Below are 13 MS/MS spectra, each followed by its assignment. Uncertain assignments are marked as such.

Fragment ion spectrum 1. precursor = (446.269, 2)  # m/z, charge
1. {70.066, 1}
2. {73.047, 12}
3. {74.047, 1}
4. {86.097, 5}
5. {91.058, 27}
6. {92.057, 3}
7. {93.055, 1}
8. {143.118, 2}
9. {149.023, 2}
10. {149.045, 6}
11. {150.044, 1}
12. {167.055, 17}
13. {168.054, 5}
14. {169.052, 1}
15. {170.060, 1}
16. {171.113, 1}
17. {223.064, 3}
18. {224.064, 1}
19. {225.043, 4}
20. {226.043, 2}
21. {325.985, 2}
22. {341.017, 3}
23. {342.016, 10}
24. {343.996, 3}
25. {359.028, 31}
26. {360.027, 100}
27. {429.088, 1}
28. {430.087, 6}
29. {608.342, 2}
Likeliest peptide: GLLGVAYAK
P(correct): 90%
PTMs: none | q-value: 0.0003 | Protein's organism: Nitrososphaera viennensis
Fragment annotation:
imm(L/I)	86.097
a2	143.118
b2	171.113
y6	608.342

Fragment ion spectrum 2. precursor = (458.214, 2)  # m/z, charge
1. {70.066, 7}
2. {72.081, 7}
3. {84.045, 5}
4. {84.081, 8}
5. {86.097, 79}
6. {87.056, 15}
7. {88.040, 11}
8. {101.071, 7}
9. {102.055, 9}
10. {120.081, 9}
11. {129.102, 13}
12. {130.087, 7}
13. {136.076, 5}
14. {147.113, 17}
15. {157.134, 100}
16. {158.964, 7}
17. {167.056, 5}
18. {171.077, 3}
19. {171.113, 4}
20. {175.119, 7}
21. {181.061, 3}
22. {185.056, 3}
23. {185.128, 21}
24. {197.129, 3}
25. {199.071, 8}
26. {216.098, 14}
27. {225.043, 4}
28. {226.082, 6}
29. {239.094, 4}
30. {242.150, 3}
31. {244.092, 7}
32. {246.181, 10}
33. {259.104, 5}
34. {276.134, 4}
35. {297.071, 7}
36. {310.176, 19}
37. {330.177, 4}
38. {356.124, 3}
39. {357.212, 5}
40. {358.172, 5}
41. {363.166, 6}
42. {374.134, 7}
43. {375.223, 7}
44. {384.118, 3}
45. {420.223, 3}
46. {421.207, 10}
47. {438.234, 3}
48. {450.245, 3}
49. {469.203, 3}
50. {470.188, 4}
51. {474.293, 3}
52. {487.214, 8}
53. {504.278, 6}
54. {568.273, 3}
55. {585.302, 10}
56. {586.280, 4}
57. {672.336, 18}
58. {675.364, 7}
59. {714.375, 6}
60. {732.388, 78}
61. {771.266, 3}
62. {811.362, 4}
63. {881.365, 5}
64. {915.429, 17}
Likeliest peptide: NESFQYK
P(correct): 99%
PTMs: none | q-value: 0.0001 | Protein's organism: Nitrososphaera viennensis
Fragment annotation:
imm(E-H2O)	84.045
imm(K-NH3)	84.081
a1	87.056
imm(Q)	101.071
imm(E)	102.055
imm(F)	120.081
y1-H2O	129.102
y1-NH3	130.087
imm(Y)	136.076
y1	147.113
a2	216.098
b2-H2O	226.082
b2	244.092
y2	310.176
int. SFQ	363.166
y3-H2O	420.223
y3-NH3	421.207
y3	438.234
y4-NH3	568.273
y4	585.302
y5	672.336

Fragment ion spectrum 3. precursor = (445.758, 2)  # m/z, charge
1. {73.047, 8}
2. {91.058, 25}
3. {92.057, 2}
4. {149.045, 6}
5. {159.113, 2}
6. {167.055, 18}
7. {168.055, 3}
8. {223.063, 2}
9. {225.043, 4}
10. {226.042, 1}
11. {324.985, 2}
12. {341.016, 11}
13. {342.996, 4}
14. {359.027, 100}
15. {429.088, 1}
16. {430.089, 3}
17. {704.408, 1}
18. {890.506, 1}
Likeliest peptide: SVTAFLPR
P(correct): 60%
Other candidates: anything else - 40%
Fragment annotation:
a2	159.113
y6	704.408
prec	890.506

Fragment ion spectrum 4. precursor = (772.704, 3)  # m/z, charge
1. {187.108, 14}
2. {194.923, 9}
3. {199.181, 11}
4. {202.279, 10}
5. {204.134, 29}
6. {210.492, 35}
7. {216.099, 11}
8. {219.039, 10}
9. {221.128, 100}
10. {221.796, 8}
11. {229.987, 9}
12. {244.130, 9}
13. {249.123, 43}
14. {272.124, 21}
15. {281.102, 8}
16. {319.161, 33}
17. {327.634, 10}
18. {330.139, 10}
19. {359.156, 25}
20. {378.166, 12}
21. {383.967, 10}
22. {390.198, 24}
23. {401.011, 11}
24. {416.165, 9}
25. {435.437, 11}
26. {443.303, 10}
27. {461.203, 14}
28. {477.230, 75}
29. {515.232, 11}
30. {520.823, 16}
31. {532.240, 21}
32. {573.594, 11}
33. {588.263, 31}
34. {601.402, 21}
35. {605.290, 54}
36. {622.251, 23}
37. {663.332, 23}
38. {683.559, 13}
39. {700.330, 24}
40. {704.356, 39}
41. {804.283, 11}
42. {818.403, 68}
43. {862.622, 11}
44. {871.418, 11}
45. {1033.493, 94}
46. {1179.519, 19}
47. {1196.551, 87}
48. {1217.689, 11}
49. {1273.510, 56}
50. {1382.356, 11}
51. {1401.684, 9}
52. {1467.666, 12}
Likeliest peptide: TFETALSVGDVYSQNVQSADGK
P(correct): 99%
PTMs: none | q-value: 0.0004 | Protein's organism: Nitrososphaera viennensis
Fragment annotation:
y2-NH3	187.108
y2	204.134
int. SQ	216.099
a2	221.128
int. SVG	244.130
b2	249.123
int. VGD	272.124
y3	319.161
int. SQN	330.139
int. SVGD	359.156
b3	378.166
y4	390.198
b4-H2O	461.203
y5	477.230
b5-H2O	532.240
y6-NH3	588.263
y6	605.290
b6	663.332
y7	704.356
y8	818.403
y10	1033.493
y11-NH3	1179.519
y11	1196.551
y14	1467.666

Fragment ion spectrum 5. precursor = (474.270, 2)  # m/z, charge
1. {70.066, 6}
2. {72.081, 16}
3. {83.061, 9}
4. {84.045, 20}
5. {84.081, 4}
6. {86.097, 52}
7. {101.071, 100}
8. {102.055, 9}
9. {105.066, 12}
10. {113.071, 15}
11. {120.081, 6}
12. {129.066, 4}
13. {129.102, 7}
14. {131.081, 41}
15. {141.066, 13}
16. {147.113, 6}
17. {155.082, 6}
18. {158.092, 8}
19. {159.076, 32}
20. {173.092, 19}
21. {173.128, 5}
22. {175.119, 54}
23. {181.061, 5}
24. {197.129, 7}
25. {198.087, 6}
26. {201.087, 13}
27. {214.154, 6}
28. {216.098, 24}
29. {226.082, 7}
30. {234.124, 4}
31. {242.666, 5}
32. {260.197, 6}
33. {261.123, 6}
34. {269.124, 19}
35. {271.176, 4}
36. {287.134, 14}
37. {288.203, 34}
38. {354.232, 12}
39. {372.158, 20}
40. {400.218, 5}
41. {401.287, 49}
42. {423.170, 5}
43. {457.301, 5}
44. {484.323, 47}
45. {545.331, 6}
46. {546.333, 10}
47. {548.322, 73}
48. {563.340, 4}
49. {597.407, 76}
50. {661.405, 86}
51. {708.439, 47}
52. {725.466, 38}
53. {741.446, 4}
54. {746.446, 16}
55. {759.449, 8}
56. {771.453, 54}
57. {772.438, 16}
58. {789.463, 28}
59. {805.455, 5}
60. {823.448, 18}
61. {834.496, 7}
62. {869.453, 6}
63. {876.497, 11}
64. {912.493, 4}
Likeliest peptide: ASQLM(+15.99)LIR
P(correct): 99%
PTMs: oxidation on M5 | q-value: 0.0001 | Protein's organism: Nitrososphaera viennensis
Fragment annotation:
imm(Q-NH3)	84.045
imm(L/I)	86.097
imm(Q)	101.071
a2	131.081
b2-H2O	141.066
y1-NH3	158.092
b2	159.076
y1	175.119
int. SQ-H2O	198.087
int. SQ	216.098
b3-H2O	269.124
y2-NH3	271.176
b3	287.134
y2	288.203
b4	400.218
y3	401.287
y4-CH4SO	484.323
y4	548.322
y5-CH4SO	597.407
y5	661.405
y6-CH4SO	725.466
y6-NH3	772.438
y6	789.463
y7	876.497

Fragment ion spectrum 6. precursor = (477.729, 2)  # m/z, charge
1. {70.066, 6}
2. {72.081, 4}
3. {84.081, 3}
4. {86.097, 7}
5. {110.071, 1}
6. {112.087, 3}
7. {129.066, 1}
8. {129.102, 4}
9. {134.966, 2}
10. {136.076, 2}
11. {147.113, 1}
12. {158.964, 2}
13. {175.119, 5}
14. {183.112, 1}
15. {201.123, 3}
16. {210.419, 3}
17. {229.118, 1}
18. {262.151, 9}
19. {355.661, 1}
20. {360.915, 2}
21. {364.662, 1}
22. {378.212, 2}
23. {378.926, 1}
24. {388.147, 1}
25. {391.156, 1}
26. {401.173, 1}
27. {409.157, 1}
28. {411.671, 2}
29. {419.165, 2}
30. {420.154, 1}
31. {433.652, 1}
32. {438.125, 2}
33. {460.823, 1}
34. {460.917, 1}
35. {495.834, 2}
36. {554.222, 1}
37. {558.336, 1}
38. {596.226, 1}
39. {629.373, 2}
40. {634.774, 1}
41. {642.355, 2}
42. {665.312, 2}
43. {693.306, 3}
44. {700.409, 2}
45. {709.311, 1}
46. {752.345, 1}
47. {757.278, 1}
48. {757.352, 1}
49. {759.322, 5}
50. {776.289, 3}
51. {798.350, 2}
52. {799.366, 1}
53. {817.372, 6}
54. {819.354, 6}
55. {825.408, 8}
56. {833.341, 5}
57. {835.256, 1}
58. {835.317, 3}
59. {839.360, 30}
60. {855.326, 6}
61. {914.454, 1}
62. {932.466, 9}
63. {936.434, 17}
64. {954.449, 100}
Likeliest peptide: RLEM(+15.99)M(+15.99)SR
P(correct): 90%
PTMs: oxidation on M4 and oxidation on M5 | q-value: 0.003 | Protein's organism: Nitrososphaera viennensis
Fragment annotation:
imm(L/I)	86.097
imm(R-NH3)	112.087
y1	175.119
y2	262.151
a5	665.312
b5	693.306
y6	798.350
prec	954.449

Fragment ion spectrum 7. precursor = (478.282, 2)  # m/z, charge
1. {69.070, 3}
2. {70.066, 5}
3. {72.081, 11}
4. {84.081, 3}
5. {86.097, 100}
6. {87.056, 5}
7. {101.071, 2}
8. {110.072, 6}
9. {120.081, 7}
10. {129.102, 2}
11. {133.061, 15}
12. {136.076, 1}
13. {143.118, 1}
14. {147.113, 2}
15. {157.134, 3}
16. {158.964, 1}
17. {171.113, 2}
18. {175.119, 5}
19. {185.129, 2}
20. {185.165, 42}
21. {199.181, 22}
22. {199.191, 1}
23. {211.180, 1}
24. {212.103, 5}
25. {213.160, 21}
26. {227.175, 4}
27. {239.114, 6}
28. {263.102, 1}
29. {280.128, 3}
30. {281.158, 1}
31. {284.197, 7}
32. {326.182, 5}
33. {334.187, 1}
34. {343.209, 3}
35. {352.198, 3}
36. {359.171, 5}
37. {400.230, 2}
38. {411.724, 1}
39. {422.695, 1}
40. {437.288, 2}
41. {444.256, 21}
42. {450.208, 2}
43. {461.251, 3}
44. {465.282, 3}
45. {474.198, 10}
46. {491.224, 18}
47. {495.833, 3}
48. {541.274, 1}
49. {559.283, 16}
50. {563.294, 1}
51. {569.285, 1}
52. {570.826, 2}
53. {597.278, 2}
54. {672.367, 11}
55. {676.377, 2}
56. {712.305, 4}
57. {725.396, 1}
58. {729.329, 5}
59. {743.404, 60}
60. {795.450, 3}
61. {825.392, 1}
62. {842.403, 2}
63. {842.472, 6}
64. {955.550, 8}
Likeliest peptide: IVALDTPAR
P(correct): 99%
PTMs: none | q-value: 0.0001 | Protein's organism: Nitrososphaera viennensis
Fragment annotation:
imm(P)	70.066
imm(V)	72.081
imm(L/I)	86.097
int. VA-CO	143.118
int. AL-CO	157.134
int. VA	171.113
y1	175.119
int. AL	185.129
a2	185.165
b2	213.160
b3	284.197
y3-NH3	326.182
y3	343.209
y4	444.256
y5-H2O	541.274
y5	559.283
y6	672.367
y7-H2O	725.396
y7	743.404
y8	842.472

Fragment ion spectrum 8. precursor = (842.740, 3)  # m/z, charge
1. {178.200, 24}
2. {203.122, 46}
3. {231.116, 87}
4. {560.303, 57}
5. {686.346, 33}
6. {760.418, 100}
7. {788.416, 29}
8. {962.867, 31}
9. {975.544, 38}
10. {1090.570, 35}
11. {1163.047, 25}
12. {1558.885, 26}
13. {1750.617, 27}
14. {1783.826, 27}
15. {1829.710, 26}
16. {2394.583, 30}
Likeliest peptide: VMITDTAM(+15.99)QGGSTQDTITVNVEAK
P(correct): 60%
Other candidates: anything else - 40%
Fragment annotation:
a2	203.122
b2	231.116
y5	560.303
y7	760.418

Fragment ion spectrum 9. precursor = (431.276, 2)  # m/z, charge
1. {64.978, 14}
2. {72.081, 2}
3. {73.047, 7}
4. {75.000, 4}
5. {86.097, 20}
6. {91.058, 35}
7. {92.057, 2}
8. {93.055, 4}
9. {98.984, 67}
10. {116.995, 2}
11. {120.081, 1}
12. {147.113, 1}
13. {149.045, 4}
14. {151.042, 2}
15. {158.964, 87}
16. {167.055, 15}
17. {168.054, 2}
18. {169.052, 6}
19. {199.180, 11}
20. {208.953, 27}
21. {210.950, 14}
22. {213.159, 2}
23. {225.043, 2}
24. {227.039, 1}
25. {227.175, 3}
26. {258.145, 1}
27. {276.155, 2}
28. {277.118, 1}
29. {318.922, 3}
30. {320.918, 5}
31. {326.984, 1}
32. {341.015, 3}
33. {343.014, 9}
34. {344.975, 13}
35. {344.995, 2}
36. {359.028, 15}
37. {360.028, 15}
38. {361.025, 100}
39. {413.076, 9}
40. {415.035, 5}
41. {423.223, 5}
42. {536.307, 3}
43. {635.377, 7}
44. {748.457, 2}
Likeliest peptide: LLVLFEK
P(correct): 90%
PTMs: none | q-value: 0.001 | Protein's organism: Nitrososphaera viennensis
Fragment annotation:
imm(V)	72.081
imm(L/I)	86.097
imm(F)	120.081
y1	147.113
a2	199.180
b2	227.175
y2-H2O	258.145
y2	276.155
y3	423.223
y4	536.307
y5	635.377
y6	748.457

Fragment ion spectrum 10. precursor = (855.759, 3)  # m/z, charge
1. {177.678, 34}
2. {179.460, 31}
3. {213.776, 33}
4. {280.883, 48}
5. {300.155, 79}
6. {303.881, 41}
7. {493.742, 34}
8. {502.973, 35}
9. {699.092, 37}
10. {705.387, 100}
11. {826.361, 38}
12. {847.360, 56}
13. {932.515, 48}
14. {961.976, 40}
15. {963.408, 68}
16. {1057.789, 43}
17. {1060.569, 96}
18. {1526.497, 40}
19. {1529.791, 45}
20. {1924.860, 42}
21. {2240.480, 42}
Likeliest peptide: DAILNVENFNDM(+15.99)IQQVSQTTLR
P(correct): 60%
Other candidates: anything else - 40%
Fragment annotation:
b3	300.155
y6	705.387
y8	932.515
y9	1060.569

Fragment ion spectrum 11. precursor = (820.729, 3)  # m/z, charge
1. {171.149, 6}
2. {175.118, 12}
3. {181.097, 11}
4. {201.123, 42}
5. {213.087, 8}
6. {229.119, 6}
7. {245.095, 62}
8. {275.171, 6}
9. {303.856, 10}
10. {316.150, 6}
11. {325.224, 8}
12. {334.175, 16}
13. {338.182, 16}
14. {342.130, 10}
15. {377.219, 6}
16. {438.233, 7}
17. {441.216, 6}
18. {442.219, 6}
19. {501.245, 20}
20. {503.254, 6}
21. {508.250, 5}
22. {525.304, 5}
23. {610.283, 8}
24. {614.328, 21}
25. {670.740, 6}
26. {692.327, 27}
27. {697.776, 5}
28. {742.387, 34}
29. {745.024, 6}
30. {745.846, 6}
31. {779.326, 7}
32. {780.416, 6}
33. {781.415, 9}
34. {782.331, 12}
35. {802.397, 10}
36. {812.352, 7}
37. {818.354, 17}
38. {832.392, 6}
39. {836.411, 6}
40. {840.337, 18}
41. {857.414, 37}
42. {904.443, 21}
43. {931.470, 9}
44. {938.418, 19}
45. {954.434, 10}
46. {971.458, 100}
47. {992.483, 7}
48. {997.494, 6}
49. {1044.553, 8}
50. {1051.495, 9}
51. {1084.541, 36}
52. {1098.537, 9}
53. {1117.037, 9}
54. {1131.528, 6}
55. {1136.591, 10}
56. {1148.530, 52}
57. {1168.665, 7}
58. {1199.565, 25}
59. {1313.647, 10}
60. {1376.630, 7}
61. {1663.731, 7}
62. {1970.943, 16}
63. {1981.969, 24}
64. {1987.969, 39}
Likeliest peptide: DLPM(+15.99)PVKAETYDINDQLYYR
P(correct): 99%
PTMs: oxidation on M4 | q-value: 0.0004 | Protein's organism: Nitrososphaera viennensis
Fragment annotation:
y1	175.118
a2	201.123
b2	229.119
int. PM(+15.99)	245.095
int. PVK	325.224
y2	338.182
int. PM(+15.99)PV	441.216
y3	501.245
int. PVKAE	525.304
y4	614.328
y5	742.387
y13 2+	832.392
y6	857.414
y7-NH3	954.434
y7	971.458
b9	997.494
y8	1084.541
b10	1098.537
y9	1199.565
b12	1376.630
y16-NH3	1970.943
y16	1987.969

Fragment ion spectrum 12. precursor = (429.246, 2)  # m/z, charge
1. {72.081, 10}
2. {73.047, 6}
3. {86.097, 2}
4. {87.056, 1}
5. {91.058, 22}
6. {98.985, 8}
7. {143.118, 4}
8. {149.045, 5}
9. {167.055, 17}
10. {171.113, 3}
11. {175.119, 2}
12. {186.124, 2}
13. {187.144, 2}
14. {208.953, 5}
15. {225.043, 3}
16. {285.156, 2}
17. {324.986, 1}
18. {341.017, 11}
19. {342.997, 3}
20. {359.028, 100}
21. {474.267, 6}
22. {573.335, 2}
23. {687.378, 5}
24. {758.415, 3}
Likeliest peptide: VANVGLER
P(correct): 99%
PTMs: none | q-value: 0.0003 | Protein's organism: Nitrososphaera viennensis
Fragment annotation:
imm(V)	72.081
imm(L/I)	86.097
imm(N)	87.056
a2	143.118
b2	171.113
y1	175.119
b3	285.156
y4	474.267
y5	573.335
y6	687.378
y7	758.415

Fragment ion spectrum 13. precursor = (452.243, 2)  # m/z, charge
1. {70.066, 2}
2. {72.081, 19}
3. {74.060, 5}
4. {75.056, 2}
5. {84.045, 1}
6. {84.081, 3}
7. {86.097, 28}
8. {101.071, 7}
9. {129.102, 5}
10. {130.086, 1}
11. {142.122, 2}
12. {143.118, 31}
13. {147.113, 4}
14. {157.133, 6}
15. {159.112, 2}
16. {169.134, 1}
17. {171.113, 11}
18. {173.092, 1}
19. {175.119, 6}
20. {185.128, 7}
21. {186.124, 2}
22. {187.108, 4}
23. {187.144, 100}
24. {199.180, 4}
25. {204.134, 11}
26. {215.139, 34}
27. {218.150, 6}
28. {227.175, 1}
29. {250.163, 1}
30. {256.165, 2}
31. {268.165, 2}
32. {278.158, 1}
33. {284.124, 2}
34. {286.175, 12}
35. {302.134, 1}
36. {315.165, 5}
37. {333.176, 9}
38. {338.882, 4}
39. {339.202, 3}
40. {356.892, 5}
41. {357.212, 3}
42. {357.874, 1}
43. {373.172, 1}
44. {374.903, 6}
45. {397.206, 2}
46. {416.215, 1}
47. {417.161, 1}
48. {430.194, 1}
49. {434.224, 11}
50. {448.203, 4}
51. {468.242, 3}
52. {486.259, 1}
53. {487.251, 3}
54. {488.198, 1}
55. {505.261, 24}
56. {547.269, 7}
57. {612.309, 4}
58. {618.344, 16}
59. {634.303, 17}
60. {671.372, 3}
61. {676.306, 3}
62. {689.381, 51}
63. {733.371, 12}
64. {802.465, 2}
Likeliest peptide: GIVSVDDAK
P(correct): 99%
PTMs: none | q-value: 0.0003 | Protein's organism: Nitrososphaera viennensis
Fragment annotation:
imm(V)	72.081
imm(K-NH3)	84.081
imm(L/I)	86.097
y1-H2O	129.102
y1-NH3	130.086
a2	143.118
y1	147.113
b2	171.113
y2	218.150
int. VSV-H2O	268.165
int. SVD-H2O	284.124
int. VSV	286.175
int. SVD	302.134
y3-H2O	315.165
y3	333.176
b4-H2O	339.202
b4	357.212
int. SVDD	417.161
y4-H2O	430.194
y4	448.203
y5	547.269
y6	634.303
y7	733.371

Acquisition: Derived from Nitrososphaera viennensis EN76. Digestion of the proteins employed trypsin. The instrument was Q Exactive HF. These are deconvoluted peaks, so an ion of higher charge, the precursor included, can appear at its 1+ m/z.